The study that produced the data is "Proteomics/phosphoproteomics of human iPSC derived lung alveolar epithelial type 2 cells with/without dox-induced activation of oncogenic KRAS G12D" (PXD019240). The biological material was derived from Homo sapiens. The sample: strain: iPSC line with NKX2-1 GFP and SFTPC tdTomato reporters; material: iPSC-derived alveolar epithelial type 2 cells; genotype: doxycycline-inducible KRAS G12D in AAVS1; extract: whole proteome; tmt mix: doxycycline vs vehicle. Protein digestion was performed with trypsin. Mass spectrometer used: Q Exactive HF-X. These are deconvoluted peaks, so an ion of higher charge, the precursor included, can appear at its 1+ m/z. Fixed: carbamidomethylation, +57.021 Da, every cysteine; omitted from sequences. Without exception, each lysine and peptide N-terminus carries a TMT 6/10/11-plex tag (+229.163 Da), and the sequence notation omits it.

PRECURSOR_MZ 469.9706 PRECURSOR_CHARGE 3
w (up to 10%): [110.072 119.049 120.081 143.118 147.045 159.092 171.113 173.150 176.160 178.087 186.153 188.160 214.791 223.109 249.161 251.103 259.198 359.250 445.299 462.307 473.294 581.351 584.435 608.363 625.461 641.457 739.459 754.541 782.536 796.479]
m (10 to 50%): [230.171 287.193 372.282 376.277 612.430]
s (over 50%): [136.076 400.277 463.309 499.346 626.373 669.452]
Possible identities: {"GLVLGIYSK": "very strong, 99%"}
PTMs: only the fixed ones
Formula: C61[13C]8H116N12[15N]2O16
Intensity explained: 95%
Cleavages seen: 8 of 8
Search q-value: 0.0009
Organism: Homo sapiens
Measured neutral mass: 1406.890 Da
Order not shown by the fragments: none
Annotation: 136.076 (imm Y), 669.452 (b5), 463.309 (y2), 499.346 (b3), 400.277 (b2), 626.373 (y3), 376.277 (y1), 612.430 (b4), 230.171 (tag ion), 372.282 (a2), 287.193 (b1), 143.118 (int. LG-CO), 782.536 (b6), 754.541 (a6), 223.109 (int. YS-CO), 608.363 (y3-H2O), 584.435 (a4), 641.457 (a5), 796.479 (y5), 445.299 (y2-H2O), 251.103 (int. YS), 171.113 (int. LG), 739.459 (y4), 359.250 (y1-NH3), 259.198 (a1)